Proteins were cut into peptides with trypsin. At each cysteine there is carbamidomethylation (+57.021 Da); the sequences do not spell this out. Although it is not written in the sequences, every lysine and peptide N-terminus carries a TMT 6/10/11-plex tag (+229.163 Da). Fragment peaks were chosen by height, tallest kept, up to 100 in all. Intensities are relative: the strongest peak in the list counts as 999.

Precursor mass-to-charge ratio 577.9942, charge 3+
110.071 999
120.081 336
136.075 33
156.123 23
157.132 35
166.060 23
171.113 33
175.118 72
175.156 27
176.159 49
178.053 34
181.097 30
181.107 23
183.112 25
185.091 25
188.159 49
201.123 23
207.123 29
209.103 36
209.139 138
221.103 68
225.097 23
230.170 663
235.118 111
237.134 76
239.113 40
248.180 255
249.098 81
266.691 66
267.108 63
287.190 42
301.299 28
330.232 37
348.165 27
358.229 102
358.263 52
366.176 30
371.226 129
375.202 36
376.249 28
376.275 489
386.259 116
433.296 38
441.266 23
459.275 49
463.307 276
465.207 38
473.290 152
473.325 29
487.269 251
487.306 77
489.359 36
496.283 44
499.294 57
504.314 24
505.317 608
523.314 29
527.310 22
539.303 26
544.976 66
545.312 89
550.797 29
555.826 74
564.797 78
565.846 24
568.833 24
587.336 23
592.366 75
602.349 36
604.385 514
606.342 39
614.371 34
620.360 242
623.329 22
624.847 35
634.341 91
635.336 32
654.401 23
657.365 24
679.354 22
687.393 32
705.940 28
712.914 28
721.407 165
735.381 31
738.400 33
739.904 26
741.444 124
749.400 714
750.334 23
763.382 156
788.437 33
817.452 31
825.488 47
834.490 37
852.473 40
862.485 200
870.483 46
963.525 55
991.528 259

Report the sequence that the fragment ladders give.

From precursor m/z 577.9942 and charge 3+, the neutral mass comes to 1730.961 Da.

Series: y; read from: C-terminus; start: water plus a proton (19.018):
y1 376.275: +357.257 = K(+229.16)
y2 505.317: +129.042 = E
y3 604.385: +99.068 = V
y4 741.444: +137.059 = H
y5 870.483: +129.039 = E
End of the y ladder to MH+: 861.49 = unidentified residues

b ions, from the N-terminus, starting at a proton (1.007):
b1 287.190: +286.183 = G with the terminal +229.16
b2 386.259: +99.069 = V
b3 473.290: +87.031 = S
b4 620.360: +147.070 = F
b5 749.400: +129.040 = E
b6 862.485: +113.085 = L/I
b7 991.528: +129.043 = E

Match = GVSFEIEHVEK, mass (calc.) = 1730.961 Da. The mass differences alone cannot distinguish L from I.

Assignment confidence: 99%
Marked peaks: y1 (376.275), y2 (505.317), y3 (604.385), y4 (741.444), y4^2+ (371.226), y5 (870.483), b1 (287.190), b2 (386.259), b3 (473.290), b4 (620.360), b5 (749.400), b6 (862.485), b7 (991.528), b8^2+ (564.797), y2-18 (487.306), y5-18 (852.473), b4-18 (602.349), a2 (358.263), a4 (592.366), a5 (721.407), a6 (834.490), internal HV-28 (209.139), internal HV (237.134), internal EH-28 (239.113), internal EH-18 (249.098), internal EH (267.108), internal EHV-18 (348.165), internal EHV (366.176), immonium H (110.071), immonium F (120.081), whole tag (230.170)